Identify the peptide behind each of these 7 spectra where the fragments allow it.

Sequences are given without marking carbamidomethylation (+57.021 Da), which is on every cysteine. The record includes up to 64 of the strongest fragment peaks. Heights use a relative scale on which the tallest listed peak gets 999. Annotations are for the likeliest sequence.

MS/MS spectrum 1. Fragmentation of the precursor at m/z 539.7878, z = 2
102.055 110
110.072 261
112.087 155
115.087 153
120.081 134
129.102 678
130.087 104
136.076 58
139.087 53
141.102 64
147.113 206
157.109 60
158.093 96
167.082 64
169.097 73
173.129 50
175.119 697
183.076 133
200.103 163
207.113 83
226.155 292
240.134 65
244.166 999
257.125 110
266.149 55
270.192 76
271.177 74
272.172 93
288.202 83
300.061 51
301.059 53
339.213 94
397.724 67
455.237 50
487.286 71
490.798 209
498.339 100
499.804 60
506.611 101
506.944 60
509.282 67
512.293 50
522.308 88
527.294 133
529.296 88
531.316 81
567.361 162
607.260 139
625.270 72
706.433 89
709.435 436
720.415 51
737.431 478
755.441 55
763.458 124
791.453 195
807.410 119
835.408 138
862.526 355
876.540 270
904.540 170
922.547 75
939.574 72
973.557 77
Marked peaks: y1 +K = 147.113, y2 +P = 244.166, b2 +RL = 270.192, b5 +S[Phospho]ST = 625.270, b7 +PL = 835.408, y1-H2O = 129.102, y1-NH3 = 130.087, y2-H2O = 226.155, b3-H3PO4 = 339.213, b5-H3PO4 = 527.294, b5-H2O = 607.260, b7-H3PO4 = 737.431, a7 = 807.410, parent-H3PO4(2+) = 490.798, immonium R-NH3 = 112.087
Call: RLS[Phospho]STPLPK
Match probability: 60%
Also possible: RLSST[Phospho]PLPK [20%]; RLSS[Phospho]TPLPK [15%]

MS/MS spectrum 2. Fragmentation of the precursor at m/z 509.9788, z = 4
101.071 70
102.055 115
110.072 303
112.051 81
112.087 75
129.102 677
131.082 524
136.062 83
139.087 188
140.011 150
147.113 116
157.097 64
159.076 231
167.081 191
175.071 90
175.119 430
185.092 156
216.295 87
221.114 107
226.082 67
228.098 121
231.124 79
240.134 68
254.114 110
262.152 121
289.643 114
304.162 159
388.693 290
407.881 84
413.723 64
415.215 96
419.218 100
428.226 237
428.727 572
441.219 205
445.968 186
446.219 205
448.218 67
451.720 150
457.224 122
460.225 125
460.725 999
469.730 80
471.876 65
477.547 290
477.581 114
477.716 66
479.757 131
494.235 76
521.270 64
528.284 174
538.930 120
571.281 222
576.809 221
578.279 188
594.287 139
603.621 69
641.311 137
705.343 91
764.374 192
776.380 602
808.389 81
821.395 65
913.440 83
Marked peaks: y1 +R = 175.119, y2 +E = 304.162, y3 +H = 441.219, y3(2+) = 221.114, y4 +H = 578.279, y4(2+) = 289.643, y6 +PT = 776.380, y6(2+) = 388.693, y7 +H = 913.440, y7(2+) = 457.224, y8(2+) +K = 521.270, y12(2+) = 764.374, y13(3+) +S = 538.930, y14(3+) +P = 571.281, b2 +SA = 159.076, y7-H2O(2+) = 448.218, y11-NH3(2+) = 705.343, b3-H3PO4 = 228.098, a2 = 131.082, PS-CO internal = 157.097, PS-H2O internal = 167.081, PS internal = 185.092, immonium Q = 101.071, immonium E = 102.055, immonium H = 110.072, immonium R-NH3 = 112.087
Call: SAS[Phospho]PSTQQEKHPTHHER
Match probability: 90%
Modified residues: phosphorylation on S3

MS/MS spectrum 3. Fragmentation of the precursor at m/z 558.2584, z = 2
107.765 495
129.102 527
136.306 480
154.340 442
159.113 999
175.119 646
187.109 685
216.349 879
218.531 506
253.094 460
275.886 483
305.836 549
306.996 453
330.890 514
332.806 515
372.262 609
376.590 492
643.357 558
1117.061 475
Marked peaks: no ion series assigned
Call: unassigned

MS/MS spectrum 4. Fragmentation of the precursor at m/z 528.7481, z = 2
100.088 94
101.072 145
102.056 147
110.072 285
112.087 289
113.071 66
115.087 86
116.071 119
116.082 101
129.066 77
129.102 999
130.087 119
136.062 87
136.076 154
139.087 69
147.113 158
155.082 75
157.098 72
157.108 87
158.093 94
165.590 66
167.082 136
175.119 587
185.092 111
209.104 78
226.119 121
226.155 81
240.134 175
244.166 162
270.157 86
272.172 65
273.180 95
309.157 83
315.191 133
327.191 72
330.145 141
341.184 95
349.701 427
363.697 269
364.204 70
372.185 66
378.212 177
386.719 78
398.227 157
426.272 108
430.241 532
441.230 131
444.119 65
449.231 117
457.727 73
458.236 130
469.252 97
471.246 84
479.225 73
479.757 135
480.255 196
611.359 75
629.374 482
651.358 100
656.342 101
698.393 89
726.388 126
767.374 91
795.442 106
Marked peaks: y1 +R = 175.119, y5 = 629.374, y5(2+) = 315.191, y1-H2O = 157.108, y1-NH3 = 158.093, y5-H2O = 611.359, y6-H3PO4 = 698.393, y6-H3PO4(2+) = 349.701, y7-H3PO4 = 795.442, y7-H3PO4(2+) = 398.227, b3-H3PO4 = 330.145, parent-H3PO4(2+) = 479.757, immonium Q = 101.072, immonium R-NH3 = 112.087, immonium Y = 136.076
Call: YPS[Phospho]PQKTR
Match probability: 99%
Modified residues: phosphorylation on S3

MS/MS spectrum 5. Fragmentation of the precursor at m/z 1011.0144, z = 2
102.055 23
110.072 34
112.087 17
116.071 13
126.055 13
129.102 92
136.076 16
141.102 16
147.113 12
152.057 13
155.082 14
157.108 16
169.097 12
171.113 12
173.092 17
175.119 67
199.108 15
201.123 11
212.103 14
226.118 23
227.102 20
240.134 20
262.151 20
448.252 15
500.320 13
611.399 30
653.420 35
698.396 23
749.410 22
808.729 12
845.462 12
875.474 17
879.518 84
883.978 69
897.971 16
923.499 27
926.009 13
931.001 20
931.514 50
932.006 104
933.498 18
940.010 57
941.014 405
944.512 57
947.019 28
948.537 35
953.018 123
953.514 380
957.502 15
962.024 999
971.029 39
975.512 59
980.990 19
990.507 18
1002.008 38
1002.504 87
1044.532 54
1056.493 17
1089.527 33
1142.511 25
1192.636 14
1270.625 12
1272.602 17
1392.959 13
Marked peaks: no ion series assigned
Call: no peptide assigned

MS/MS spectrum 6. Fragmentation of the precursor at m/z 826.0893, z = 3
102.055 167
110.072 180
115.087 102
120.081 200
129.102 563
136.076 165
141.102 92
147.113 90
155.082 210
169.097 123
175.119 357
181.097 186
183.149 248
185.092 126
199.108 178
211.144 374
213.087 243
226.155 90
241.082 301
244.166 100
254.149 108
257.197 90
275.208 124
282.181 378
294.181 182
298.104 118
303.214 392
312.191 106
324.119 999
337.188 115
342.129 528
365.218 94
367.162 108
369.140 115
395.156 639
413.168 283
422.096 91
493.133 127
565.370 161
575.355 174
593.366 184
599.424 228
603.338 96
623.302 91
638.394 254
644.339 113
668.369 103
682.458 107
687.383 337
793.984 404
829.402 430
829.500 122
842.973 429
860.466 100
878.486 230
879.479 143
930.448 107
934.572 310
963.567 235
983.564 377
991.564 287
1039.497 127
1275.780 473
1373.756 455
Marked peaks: y1 +K = 147.113, y2 +K = 275.208, y5 +PVK = 599.424, y10(2+) = 603.338, y12 +PA = 1373.756, y12(2+) = 687.383, y15(2+) +PTI = 842.973, y16(2+) +A = 878.486, y18(2+) +PL = 983.564, y1-H2O = 129.102, y2-H2O = 257.197, y6-H3PO4 = 682.458, y12-H3PO4 = 1275.780, y12-H3PO4(2+) = 638.394, y15-H3PO4(2+) = 793.984, y16-H3PO4(2+) = 829.500, y18-H3PO4(2+) = 934.572, b2-H3PO4 = 241.082, b3-H3PO4 = 342.129, b3-H2O = 422.096, b4-H3PO4 = 413.168, b4-H2O = 493.133, b6-H3PO4 = 623.302, APL internal = 282.181, PTI-H2O internal = 294.181, PTI internal = 312.191, PAPA internal = 337.188, PLAPTI internal = 593.366, immonium E = 102.055
Call: [Acetyl]-S[Phospho]ETAPLAPTIPAPAEKT[Phospho]PVKKK
Match probability: 90%
Also possible: [Acetyl]-SET[Phospho]APLAPTIPAPAEKT[Phospho]PVKKK [10%]
Modified residues: acetylation on the N-terminus, phosphorylation on S1 and phosphorylation on T17

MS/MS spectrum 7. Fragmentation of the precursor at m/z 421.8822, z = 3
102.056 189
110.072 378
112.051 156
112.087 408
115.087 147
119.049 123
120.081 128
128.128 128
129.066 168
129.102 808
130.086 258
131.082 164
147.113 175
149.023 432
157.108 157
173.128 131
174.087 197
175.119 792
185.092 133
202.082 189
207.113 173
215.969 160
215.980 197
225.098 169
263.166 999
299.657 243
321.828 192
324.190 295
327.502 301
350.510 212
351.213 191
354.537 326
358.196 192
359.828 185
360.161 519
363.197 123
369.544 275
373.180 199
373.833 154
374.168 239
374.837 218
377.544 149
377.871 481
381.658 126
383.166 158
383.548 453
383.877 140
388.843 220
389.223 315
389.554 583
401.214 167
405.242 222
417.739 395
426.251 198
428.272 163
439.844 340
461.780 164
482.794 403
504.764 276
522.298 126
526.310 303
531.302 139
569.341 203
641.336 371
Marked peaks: y1 +R = 175.119, y3 +PR = 428.272, y4(2+) +P = 263.166, b2 +NS = 202.082, y1-H2O = 157.108, y7-H3PO4(2+) = 426.251, y8-H3PO4(2+) = 482.794, y9-H3PO4(2+) = 526.310, b6-H3PO4 = 641.336, a2 = 174.087, parent-H3PO4(3+) = 389.223, PPR internal = 351.213, immonium R-NH3 = 112.087
Call: NSISRT[Phospho]PPRR
Match probability: 90%
Also possible: NSIS[Phospho]RTPPRR [10%]
Modified residues: phosphorylation on T6

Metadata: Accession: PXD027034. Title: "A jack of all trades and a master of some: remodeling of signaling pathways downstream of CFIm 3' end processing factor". In terms of species, the sample is from Homo sapiens. Mass spectrometer: Q Exactive HF.